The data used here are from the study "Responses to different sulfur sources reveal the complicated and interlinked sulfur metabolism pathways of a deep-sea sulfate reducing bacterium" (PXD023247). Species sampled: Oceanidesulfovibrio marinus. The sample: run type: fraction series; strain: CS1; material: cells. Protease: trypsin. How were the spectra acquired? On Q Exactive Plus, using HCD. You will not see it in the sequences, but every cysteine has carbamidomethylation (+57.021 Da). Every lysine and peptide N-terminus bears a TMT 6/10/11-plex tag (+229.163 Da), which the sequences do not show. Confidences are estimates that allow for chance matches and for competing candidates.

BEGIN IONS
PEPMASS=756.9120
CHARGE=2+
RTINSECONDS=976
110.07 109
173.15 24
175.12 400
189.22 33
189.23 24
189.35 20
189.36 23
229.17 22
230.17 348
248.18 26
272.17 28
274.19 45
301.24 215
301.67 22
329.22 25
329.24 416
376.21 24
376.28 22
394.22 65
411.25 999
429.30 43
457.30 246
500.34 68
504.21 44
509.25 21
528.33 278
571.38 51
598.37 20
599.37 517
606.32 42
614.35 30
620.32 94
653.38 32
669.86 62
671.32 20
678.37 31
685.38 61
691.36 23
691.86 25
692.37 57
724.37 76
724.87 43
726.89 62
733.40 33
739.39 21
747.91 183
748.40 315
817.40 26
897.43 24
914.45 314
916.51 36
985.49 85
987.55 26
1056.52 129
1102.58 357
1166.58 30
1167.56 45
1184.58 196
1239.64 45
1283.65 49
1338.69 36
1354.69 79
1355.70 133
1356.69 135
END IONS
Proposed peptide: VQAAPGYADHVR [secure, 99%]
Elemental formula: C64[13C]4H106N19[15N]O19
Calculated monoisotopic mass: 1511.8048 Da
Intensity explained: 82%
Precursor neutral mass: 1511.809 Da
Order taken from the database: G6-Y7
Assignments: 411.25 y3, 599.37 b4, 329.24 b1, 175.12 y1, 1102.58 b9, 230.17 whole tag, 748.40 prec-NH3^2+, 914.45 y8, 528.33 b3, 457.30 b2, 301.24 a1, 1184.58 y11, 747.91 prec-H2O^2+, 1056.52 y10, 110.07 Imm-H, 620.32 b10^2+, 985.49 y9, 500.34 a3, 394.22 y3-NH3, 669.86 b11^2+, 571.38 a4, 1167.56 y11-NH3, 1239.64 b10, 274.19 y2, 504.21 internal-PGYAD, 429.30 a2, 1338.69 b11, 916.51 b7, 1166.58 y11-H2O, 817.40 y7, 987.55 b8, 509.25 y4-NH3